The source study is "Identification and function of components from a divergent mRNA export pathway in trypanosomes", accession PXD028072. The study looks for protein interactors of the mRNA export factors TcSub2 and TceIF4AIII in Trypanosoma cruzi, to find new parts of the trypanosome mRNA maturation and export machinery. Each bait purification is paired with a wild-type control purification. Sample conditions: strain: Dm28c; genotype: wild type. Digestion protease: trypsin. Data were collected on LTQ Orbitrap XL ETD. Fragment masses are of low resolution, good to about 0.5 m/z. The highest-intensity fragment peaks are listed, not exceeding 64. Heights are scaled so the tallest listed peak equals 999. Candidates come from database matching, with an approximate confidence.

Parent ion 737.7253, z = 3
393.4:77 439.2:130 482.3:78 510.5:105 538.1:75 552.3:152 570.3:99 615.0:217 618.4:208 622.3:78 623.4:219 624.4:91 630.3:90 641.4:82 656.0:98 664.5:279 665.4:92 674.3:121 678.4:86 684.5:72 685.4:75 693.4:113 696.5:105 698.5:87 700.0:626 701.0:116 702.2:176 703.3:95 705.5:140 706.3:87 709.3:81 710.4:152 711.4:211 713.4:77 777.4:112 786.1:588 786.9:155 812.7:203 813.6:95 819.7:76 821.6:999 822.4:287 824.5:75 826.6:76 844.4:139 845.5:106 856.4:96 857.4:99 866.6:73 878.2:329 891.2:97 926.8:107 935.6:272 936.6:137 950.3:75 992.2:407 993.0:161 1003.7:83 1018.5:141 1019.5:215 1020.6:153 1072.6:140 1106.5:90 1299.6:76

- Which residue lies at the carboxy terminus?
  Residue: arginine (R).

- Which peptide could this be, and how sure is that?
  1. EVLDIATAAVRPGVATDEIDR, firm

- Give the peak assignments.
    439.2 b4-H2O
  552.3 b5-H2O
  570.3 b5 or b11(2+)
  615.0 y11(2+)
  630.3 y5-NH3
  641.4 b6
  664.5 y12(2+)
  700.0 y13(2+)
  786.1 y15(2+)
  821.6 y16(2+)
  866.6 b9-H2O
  878.2 y17(2+)
  935.6 y18(2+)
  992.2 y19(2+)
  1072.6 y10